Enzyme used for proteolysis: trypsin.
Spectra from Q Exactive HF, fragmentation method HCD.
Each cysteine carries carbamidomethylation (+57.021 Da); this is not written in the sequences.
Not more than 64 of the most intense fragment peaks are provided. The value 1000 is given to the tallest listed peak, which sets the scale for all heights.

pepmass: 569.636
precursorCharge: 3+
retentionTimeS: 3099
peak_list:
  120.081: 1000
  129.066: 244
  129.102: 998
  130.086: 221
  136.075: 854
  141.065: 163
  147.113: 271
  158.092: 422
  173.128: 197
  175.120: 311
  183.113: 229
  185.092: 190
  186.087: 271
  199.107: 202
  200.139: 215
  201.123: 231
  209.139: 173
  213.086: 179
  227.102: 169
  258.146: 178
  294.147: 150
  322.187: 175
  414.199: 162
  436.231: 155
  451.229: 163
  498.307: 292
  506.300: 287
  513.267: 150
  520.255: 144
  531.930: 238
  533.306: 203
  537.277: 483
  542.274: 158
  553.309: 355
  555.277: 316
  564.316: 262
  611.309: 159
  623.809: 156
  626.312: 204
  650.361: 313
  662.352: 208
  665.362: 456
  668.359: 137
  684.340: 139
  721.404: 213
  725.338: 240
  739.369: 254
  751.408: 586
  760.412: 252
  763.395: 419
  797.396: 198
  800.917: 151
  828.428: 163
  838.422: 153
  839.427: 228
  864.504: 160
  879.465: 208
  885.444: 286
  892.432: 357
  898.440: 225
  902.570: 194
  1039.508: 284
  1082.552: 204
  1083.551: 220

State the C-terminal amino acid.
R, arginine.

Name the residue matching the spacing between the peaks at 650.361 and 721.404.
Gap 71.043: alanine (A), residue mass 71.037.

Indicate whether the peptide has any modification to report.
No modification to report.

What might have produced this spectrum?
VARPEPATGYTLEFR
Posterior probability: 0.99
Runners-up: nothing close

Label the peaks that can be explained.
175.120 = y1+, 322.187 = y2+, 451.229 = y3+, 564.316 = y4+, 665.362 = y5+, 828.428 = y6+, 885.444 = y7+, 553.309 = b5+, 650.361 = b6+, 721.404 = b7+, 879.465 = b9+, 158.092 = y1-NH3+, 1039.508 = y9-H2O+, 520.255 = y9-H2O++, 684.340 = b13-H2O++, 120.081 = Imm-F, 136.075 = Imm-Y

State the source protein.
Fascin (FSCN1, Q16658), residues 203 to 217.

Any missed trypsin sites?
No site was missed.

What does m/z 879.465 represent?
That peak, m/z 879.465, is b9+: the first 9 residues (VARPEPATG), charge 1+.